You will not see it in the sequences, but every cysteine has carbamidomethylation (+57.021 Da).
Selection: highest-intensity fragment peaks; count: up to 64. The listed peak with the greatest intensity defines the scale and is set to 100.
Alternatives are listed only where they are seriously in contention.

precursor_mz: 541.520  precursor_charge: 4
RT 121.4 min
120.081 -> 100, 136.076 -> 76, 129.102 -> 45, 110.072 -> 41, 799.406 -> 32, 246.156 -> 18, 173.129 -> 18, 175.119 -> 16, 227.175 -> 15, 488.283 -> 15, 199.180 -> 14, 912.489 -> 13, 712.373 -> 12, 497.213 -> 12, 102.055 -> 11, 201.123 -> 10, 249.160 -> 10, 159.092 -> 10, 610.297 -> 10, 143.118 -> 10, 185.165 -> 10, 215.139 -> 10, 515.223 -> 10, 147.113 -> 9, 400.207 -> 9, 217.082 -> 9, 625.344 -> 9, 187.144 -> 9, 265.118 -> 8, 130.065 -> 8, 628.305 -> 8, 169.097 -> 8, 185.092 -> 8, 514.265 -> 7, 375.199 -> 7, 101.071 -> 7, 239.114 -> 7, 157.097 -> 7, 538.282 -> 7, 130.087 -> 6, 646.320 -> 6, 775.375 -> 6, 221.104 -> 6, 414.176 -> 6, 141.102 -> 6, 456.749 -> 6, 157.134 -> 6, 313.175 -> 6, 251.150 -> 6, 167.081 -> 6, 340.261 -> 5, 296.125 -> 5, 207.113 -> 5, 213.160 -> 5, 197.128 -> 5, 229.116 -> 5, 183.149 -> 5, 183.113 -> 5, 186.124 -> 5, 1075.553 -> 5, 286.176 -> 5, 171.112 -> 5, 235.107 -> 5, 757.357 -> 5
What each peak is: F immonium at 120.081, Y immonium at 136.076, H immonium at 110.072, y7+ at 799.406, y2+ at 246.156, int(LS-CO) at 173.129, y1+ at 175.119, y4+ at 488.283, y8+ at 912.489, y6+ at 712.373, b4-H2O+ at 497.213, E immonium at 102.055, int(LS) at 201.123, b5-H2O+ at 610.297, int(TI) at 215.139, b4+ at 515.223, y7++ at 400.207, int(SE) at 217.082, y5+ at 625.344, int(TI-CO) at 187.144, b5+ at 628.305, int(PS) at 185.092, y3+ at 375.199, int(HT) at 239.114, int(PS-CO) at 157.097, y9++ at 538.282, y11++ at 646.320, b6+ at 775.375, int(HT-H2O) at 221.104, b3+ at 414.176, y8++ at 456.749, y5++ at 313.175, int(HL) at 251.150, int(PS-H2O) at 167.081, int(TI-H2O) at 197.128, int(LS-H2O) at 183.113, y9+ at 1075.553
Ranking:
1. FEHTIFPSEYLSSHLEAR	99%
Mods: none; Formula: C99H143N25O30; Calculated monoisotopic mass: 2162.0433 Da; Explained intensity: 70%; Protein's organism: Homo sapiens; Precursor neutral mass: 2162.051 Da

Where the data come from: Biological source: Homo sapiens. Conditions of this sample: material: peripheral blood mononuclear cells; treatment: inflammatory stimulation plus dexamethasone; extract: cytoplasmic proteins. The fragments were produced by HCD.